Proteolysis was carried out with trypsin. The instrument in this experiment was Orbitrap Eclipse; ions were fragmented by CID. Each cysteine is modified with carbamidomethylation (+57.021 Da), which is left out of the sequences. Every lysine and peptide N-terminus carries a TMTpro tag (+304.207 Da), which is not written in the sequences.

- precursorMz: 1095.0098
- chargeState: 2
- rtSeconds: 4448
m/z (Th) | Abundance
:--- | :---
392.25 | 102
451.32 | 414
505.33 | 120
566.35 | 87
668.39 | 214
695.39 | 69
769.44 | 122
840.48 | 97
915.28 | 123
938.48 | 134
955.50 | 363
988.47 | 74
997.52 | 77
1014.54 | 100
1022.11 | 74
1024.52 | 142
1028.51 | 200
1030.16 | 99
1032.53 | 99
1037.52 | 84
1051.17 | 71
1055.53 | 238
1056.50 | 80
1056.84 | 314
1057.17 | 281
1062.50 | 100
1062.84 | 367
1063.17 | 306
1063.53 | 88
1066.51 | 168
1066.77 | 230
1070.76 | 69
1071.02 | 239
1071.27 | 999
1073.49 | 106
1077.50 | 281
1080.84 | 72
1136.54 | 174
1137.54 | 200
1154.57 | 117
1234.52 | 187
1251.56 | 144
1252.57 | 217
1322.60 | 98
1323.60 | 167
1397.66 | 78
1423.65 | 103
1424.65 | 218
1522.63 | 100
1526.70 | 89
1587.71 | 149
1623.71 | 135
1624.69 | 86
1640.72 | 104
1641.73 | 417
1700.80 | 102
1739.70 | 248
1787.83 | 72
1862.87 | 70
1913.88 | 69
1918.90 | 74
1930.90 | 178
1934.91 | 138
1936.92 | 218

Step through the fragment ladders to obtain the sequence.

The precursor's neutral mass is 2188.005 Da, given m/z 1095.0098 and charge 2+.

y-ion ladder, read starting at the C-terminus, from H2O plus a proton (19.018):
y1 451.32: +432.30 = K(+304.21)
y2 566.35: +115.03 = D
y3 695.39: +129.04 = E
y5 938.48: +243.09 = a mass that would fit D + Q, or E + N, or G + W
y? 1234.52: +296.04 = a stretch of undetermined residues
Remainder from the last y ion to MH+: 954.49 = a stretch of undetermined residues

Here is the b series, read from the N-terminus and starting from a proton (1.007):
b1 392.25: +391.24 = S with the terminal +304.21
b2 505.33: +113.08 = L/I
b3 668.39: +163.06 = Y
b4 769.44: +101.05 = T
b5 840.48: +71.04 = A
b6 955.50: +115.02 = D

Result: SLYTAD[gap 296.04][gap 243.09]EDK, incomplete where a mass is shown. I and L are not distinguished.

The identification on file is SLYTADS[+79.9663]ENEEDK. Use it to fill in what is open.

296.04: S[+79.9663]E, 296.041 by calculation
243.09: NE, 243.086 by calculation
Total: 2188.007 Da calculated, 2188.005 Da from the precursor.

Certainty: 0.99
Fragment assignments: b1 at 392.25; y1 at 451.32; b2 at 505.33; y2 at 566.35; b3 at 668.39; y3 at 695.39; b4 at 769.44; b5 at 840.48; y5 at 938.48; b6 at 955.50; b7-H3PO4 at 1024.52; y7-H3PO4 at 1136.54; y7-H3PO4 13C at 1137.54; y7 at 1234.52; y9-H3PO4 at 1322.60; y10-H3PO4 at 1423.65; b12-H3PO4 at 1640.72